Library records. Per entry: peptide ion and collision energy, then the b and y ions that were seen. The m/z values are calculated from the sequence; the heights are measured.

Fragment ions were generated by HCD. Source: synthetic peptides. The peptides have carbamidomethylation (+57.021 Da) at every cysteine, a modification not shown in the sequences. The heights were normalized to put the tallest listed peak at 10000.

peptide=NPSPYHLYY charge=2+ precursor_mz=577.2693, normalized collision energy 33
[
> 182.081:10000 "y1"
> 212.103:8618 "b2"
> 299.135:2375 "b3"
> 345.145:6719 "y2"
> 348.659:1931 "b6^2"
> 405.201:1057 "b7^2"
> 428.205:1299 "y6^2"
> 458.229:383 "y3"
> 471.721:211 "y7^2"
> 486.732:210 "b8^2"
> 520.248:2686 "y8^2"
> 559.251:663 "b5"
> 595.287:3018 "y4"
> 696.310:2556 "b6"
> 758.351:959 "y5"
> 809.394:1495 "b7"
> 855.404:4238 "y6"
> 942.436:2098 "y7"
> 972.457:385 "b8"
> 1039.488:434 "y8"
]

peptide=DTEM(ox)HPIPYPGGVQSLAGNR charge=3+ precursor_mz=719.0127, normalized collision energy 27
[
> 175.119:170 "y1"
> 217.082:178 "b2"
> 265.656:66 "y5^2"
> 289.162:96 "y2"
> 309.172:43 "y6^2"
> 346.183:1604 "y3"
> 373.201:321 "y7^2"
> 417.220:2556 "y4"
> 420.681:276 "b7^2"
> 422.735:119 "y8^2"
> 469.208:914 "b8^2"
> 493.160:83 "b4"
> 528.283:10000 "y11^2"
> 530.305:1407 "y5"
> 550.740:911 "b9^2"
> 599.266:232 "b10^2"
> 609.815:152 "y12^2"
> 617.337:3972 "y6"
> 627.777:200 "b11^2"
> 630.219:627 "b5"
> 656.287:950 "b12^2"
> 658.341:549 "y13^2"
> 705.822:574 "b13^2"
> 727.272:103 "b6"
> 745.395:3882 "y7"
> 769.851:278 "b14^2"
> 813.367:467 "b15^2"
> 840.356:3120 "b7"
> 844.464:410 "y8"
> 869.909:97 "b16^2"
> 901.485:632 "y9"
> 905.427:164 "b17^2"
> 937.408:100 "b8"
> 958.506:1411 "y10"
> 969.978:110 "y18^2"
> 1055.559:2632 "y11"
> 1100.472:4680 "b9"
> 1218.623:133 "y12"
> 1254.546:307 "b11"
> 1311.567:847 "b12"
> 1315.675:102 "y13"
> 1410.636:583 "b13"
]

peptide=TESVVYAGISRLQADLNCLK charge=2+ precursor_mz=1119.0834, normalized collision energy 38
[
> 147.113:2917 "y1"
> 231.098:10000 "b2"
> 260.197:2349 "y2"
> 318.130:8374 "b3"
> 417.198:3181 "b4"
> 420.228:3191 "y3"
> 516.266:1078 "b5"
> 534.270:2334 "y4"
> 647.354:2803 "y5"
> 762.381:1078 "y6"
> 833.419:1324 "y7"
> 861.454:614 "y15^2"
> 1163.605:1179 "b11"
> 1317.694:1243 "y11"
> 1404.748:561 "b13"
> 1430.778:1122 "y12"
> 1487.800:2639 "y13"
> 1558.837:1499 "y14"
> 1590.812:2551 "b15"
> 1721.900:1804 "y15"
]

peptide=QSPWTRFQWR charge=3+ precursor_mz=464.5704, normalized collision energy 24
[
> 175.119:221 "y1"
> 216.098:611 "b2"
> 361.198:200 "y2"
> 396.717:610 "y5^2"
> 447.241:2571 "y6^2"
> 489.257:155 "y3"
> 540.280:2910 "y7^2"
> 588.807:10000 "y8^2"
> 632.323:1047 "y9^2"
> 636.325:166 "y4"
]

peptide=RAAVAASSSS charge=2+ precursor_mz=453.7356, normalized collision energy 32
[
> 106.050:2773 "y1"
> 193.082:5005 "y2"
> 235.148:662 "b5^2"
> 270.666:3010 "b6^2"
> 280.114:369 "y3"
> 299.183:229 "b3"
> 314.182:878 "b7^2"
> 398.251:2581 "b4"
> 469.288:10000 "b5"
> 540.325:9292 "b6"
> 627.357:7549 "b7"
> 714.389:6523 "b8"
> 801.421:1409 "b9"
]